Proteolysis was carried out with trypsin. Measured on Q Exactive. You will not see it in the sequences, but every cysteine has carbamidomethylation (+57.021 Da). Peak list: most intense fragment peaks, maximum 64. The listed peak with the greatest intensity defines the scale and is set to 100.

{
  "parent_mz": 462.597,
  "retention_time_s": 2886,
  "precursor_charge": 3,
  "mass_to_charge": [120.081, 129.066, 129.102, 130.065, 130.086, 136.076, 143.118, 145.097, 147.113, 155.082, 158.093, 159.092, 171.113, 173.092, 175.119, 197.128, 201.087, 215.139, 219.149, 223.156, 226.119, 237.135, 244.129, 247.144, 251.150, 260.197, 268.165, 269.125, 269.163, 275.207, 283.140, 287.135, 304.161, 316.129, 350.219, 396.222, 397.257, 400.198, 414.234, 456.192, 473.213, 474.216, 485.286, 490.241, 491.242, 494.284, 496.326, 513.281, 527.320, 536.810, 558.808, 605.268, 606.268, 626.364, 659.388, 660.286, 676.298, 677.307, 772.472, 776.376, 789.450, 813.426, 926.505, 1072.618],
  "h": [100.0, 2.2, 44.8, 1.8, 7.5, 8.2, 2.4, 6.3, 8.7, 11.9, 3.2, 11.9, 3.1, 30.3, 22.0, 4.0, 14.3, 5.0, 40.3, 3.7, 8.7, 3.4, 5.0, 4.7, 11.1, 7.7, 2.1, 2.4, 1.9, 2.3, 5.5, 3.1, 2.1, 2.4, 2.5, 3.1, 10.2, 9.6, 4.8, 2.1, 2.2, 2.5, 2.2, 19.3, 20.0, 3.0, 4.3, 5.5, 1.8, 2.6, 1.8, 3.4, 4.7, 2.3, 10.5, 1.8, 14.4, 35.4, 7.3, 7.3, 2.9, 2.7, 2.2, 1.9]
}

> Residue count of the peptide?
It contains 12 residues.

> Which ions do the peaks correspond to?
y1	147.113
y2	260.197
y3	397.257
y4	496.326
y5	659.388
y6	772.472
y9	1072.618
y9^2	536.810
b2	201.087
y1-H2O	129.102
y1-NH3	130.086
a2	173.092
immonium Y	136.076

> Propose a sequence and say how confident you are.
AEIGDKIYVHLK, 99%

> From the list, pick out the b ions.
b2.

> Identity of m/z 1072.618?
Identity of m/z 1072.618: y9 - the last 9 residues (GDKIYVHLK), charge 1+.